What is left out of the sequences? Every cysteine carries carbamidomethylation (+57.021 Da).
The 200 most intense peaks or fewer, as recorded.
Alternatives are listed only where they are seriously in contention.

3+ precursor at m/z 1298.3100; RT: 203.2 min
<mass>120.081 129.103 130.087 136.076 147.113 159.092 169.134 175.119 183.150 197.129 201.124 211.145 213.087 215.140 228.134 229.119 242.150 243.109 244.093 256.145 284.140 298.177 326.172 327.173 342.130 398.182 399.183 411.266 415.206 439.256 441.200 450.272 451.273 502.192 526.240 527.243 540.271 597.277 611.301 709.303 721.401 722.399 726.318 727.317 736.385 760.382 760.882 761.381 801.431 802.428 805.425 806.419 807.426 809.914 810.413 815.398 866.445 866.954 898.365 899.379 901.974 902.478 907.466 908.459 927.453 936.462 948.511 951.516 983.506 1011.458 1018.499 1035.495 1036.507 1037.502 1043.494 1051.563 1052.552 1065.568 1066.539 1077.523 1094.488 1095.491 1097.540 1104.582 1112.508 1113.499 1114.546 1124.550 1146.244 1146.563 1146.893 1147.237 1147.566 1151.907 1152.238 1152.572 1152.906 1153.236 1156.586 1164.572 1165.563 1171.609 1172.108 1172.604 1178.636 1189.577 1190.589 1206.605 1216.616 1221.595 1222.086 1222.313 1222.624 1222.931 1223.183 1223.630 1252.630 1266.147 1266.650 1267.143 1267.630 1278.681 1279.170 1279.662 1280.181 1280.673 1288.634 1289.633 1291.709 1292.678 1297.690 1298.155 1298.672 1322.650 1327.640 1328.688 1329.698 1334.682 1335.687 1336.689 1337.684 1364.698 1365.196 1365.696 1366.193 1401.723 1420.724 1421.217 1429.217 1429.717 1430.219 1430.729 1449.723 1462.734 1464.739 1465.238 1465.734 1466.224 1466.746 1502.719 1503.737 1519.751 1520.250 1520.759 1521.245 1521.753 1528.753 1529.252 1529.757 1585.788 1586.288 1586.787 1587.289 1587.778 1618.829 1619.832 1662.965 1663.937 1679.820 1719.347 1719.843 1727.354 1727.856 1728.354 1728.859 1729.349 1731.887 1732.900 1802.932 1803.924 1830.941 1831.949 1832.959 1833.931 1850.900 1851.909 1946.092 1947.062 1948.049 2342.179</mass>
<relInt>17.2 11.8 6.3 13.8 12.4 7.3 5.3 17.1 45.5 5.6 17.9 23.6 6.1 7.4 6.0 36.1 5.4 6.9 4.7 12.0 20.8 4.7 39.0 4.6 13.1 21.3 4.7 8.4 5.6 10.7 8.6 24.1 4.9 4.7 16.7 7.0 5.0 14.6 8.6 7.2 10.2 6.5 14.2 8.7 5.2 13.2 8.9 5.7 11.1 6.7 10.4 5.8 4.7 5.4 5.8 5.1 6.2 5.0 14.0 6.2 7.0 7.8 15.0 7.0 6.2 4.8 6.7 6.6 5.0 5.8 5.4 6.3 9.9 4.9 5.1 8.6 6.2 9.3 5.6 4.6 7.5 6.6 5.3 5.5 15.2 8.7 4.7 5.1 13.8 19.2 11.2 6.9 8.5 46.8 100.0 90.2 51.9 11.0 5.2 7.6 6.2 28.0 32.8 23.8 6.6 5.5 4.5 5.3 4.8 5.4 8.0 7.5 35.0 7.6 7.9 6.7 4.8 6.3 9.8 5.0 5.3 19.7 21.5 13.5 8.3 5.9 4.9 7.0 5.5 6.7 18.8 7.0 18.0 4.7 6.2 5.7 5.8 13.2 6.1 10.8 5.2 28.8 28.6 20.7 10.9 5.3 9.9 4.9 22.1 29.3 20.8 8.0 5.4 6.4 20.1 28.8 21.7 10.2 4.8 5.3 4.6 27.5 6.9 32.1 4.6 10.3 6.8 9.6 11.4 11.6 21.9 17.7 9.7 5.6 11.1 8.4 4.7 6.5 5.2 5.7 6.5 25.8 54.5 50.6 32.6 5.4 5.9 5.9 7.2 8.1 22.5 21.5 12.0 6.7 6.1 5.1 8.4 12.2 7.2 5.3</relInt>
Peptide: VEPIPWNQAEGDLTPDEVVALVGQGLQEGERDFGVK with an M+1 precursor [probable, 90%]
Modified residues: none | Elemental formula: C172H267N45O58 | Protein match: Adenosine deaminase (ADA, P00813) | Taxon: Homo sapiens | Neutral mass: 3891.908 Da (M+1 peak)
Fragment matches:
- y1, 147.113
- y4, 450.272
- y6, 721.401
- y8, 907.466
- y9, 1036.507
- y12, 1334.682
- y13, 1462.734
- y14, 1519.751
- y14^2, 760.382
- y15, 1618.829
- y15^2, 809.914
- y17, 1802.932
- y17^2, 901.974
- y18^2, 951.516
- y20^2, 1065.568
- y22, 2342.179
- y22^2, 1171.609
- y24^2, 1278.681
- y26^2, 1364.698
- y27^2, 1429.217
- y28^2, 1464.739
- y29^2, 1528.753
- y30^2, 1585.788
- y32^2, 1727.354
- b2, 229.119
- b3, 326.172
- b4, 439.256
- b10, 1164.572
- b11, 1221.595
- y1-H2O, 129.103
- y1-NH3, 130.087
- y14-NH3, 1502.719
- b9-NH3, 1018.499
- b10-H2O, 1146.563
- a2, 201.124
- a3, 298.177
- internal PI-CO, 183.150
- internal LT-H2O, 197.129
- internal PI, 211.145
- internal PD, 213.087
- internal LT, 215.140
- internal LQ, 242.150
- internal NQ, 243.109
- internal PW-CO, 256.145
- internal PW, 284.140
- internal PDE, 342.130
- internal PWN, 398.182
- internal PDEV, 441.200
- internal PWNQ, 526.240
- internal PDEVV, 540.271
- internal PWNQA, 597.277
- internal PDEVVA, 611.301
- internal PWNQAE, 726.318
- internal PIPWNQ, 736.385
- immonium F, 120.081
- immonium W, 159.092
- b3 13C, 327.173
- internal PWN 13C, 399.183
- y4 13C, 451.273
- internal PWNQ 13C, 527.243
- y6 13C, 722.399
- internal PWNQAE 13C, 727.317
- y14^2 13C, 760.882
- y14^2 13C2, 761.381
- y15^2 13C, 810.413
- y17^2 13C, 902.478
- y9 13C, 1037.502
- b10-H2O 13C, 1147.566
- y22^2 13C, 1172.108
- y22^2 13C2, 1172.604
- y12 13C, 1335.687
- y26^2 13C, 1365.196
- y26^2 13C2, 1365.696
- y26^2 13C3, 1366.193
- y27^2 13C, 1429.717
- y27^2 13C2, 1430.219
- y27^2 13C3, 1430.729
- y28^2 13C, 1465.238
- y28^2 13C2, 1465.734
- y28^2 13C3, 1466.224
- y14 13C, 1520.759
- y14 13C2, 1521.753
- y29^2 13C, 1529.252
- y29^2 13C2, 1529.757
- y30^2 13C, 1586.288
- y30^2 13C2, 1586.787
- y30^2 13C3, 1587.289
- y15 13C, 1619.832
- y32^2 13C, 1727.856
- y32^2 13C2, 1728.354
- y32^2 13C3, 1728.859
- y17 13C, 1803.924

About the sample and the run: The sample under study is from Homo sapiens. Sample conditions: run type: fraction series; strain: HEK293; material: cells; dose: 250 µg peptide; fraction: 02. The peptides result from digestion with trypsin. Fragmented by HCD.